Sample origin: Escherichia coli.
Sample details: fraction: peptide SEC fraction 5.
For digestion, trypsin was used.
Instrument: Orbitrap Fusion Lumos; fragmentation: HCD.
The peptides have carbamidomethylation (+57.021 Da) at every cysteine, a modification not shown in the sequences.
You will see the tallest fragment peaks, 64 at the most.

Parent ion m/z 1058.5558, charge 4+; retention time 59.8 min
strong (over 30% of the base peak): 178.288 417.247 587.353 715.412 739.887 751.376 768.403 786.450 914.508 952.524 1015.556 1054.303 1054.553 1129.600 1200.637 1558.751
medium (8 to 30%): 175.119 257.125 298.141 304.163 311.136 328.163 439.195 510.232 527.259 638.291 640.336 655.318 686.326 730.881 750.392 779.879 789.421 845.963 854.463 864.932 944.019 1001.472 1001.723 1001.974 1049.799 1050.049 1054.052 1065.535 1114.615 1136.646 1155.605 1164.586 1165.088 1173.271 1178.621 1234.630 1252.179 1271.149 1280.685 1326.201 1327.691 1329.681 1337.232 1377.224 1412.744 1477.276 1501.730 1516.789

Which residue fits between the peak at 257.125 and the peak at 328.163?
Gap: 71.038 | Match: alanine (A) | Residue mass: 71.037

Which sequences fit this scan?
QQAQAQLPEAITQAVIGRPINFQGLGGDEANTQAQGILER
Chance of being right: 0.99

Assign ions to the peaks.
- 175.119: y1
- 257.125: b2
- 298.141: internal-PEA
- 304.163: y2
- 311.136: b3-NH3
- 328.163: b3
- 417.247: y3
- 439.195: b4-NH3
- 510.232: b5-NH3
- 527.259: b5
- 587.353: y5
- 638.291: b6-NH3
- 640.336: internal-PEAITQ
- 655.318: b6
- 715.412: y6
- 750.392: b7-H2O
- 751.376: y14^2
- 768.403: b7
- 779.879: y15^2
- 786.450: y7
- 864.932: y17^2
- 914.508: y8
- 944.019: b18-NH3^2
- 952.524: b18^2
- 1015.556: y9
- 1054.052: prec-H2O^4
- 1054.303: prec-NH3^4
- 1054.553: prec-NH3^4 isotope
- 1065.535: b10
- 1114.615: b21^2
- 1129.600: y10
- 1164.586: y22^2
- 1165.088: y22^2 isotope
- 1178.621: b11
- 1200.637: y11
- 1252.179: b23^2
- 1271.149: y24^2
- 1280.685: b24^2
- 1327.691: y25^2
- 1329.681: y12
- 1337.232: b25^2
- 1377.224: y26^2
- 1412.744: y27^2
- 1501.730: y14
- 1558.751: y15

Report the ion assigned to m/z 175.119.
Ion: y1. m/z: 175.119. Corresponds to the last residue (R), charge 1+.

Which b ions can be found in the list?
b2, b3, b5, b6, b7, b10, b11, b18, b21, b23, b24 and b25.